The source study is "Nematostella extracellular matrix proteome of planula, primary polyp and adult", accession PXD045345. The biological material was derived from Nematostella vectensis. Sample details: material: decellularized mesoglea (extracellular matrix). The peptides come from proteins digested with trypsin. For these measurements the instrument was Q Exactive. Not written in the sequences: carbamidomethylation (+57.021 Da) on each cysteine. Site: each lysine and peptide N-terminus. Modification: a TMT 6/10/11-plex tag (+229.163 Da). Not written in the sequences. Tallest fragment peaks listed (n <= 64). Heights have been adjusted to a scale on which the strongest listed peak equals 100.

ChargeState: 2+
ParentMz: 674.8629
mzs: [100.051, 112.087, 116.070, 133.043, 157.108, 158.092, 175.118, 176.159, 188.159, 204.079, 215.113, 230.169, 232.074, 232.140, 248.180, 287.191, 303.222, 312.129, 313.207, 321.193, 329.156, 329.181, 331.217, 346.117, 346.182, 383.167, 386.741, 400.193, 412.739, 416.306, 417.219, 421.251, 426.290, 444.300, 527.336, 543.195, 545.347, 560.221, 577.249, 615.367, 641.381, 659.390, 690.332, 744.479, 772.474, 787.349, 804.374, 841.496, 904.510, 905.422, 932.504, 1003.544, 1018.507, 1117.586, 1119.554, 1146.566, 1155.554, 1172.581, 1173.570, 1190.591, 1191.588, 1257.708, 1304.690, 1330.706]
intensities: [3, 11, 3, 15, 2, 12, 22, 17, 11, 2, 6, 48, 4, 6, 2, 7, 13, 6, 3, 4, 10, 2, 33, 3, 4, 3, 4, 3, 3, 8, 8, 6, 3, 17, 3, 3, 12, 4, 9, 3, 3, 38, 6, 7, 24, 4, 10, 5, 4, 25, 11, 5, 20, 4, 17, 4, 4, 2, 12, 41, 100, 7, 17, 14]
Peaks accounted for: immonium R-NH3 (112.09), immonium C(cam) (133.04), y(1)-H2O (157.11), y(1)-NH3 (158.09), y(1) (175.12), internal CA-CO (204.08), y(2)-NH3 (215.11), cleaved tag (230.17), internal CA (232.07), y(2) (232.14), a(1) (303.22), y(3)-NH3 (329.16), internal ITN (329.18), b(1) (331.22), internal CAN (346.12), y(3) (346.18), y(4)-NH3 (400.19), a(2) (416.31), y(4) (417.22), b(2)-H2O (426.29), b(2) (444.30), b(3)-H2O (527.34), b(3) (545.35), y(5)-NH3 (560.22), y(5) (577.25), b(4)-H2O (641.38), b(4) (659.39), y(6) (690.33), a(5) (744.48), b(5) (772.47), y(7)-NH3 (787.35), y(7) (804.37), a(6) (904.51), y(8) (905.42), b(6) (932.50), b(7) (1003.54), y(9) (1018.51), b(8) (1117.59)
Top candidate: TITNICANGR, 99%
Modifications: only the fixed ones | Formula: C52[13C]4H98N17[15N]O18S | Monoisotopic mass: 1347.7132 Da | Precursor mass error: -1.4 ppm | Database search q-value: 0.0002 | Observed mass: 1347.711 Da | Stretches of unproven order: none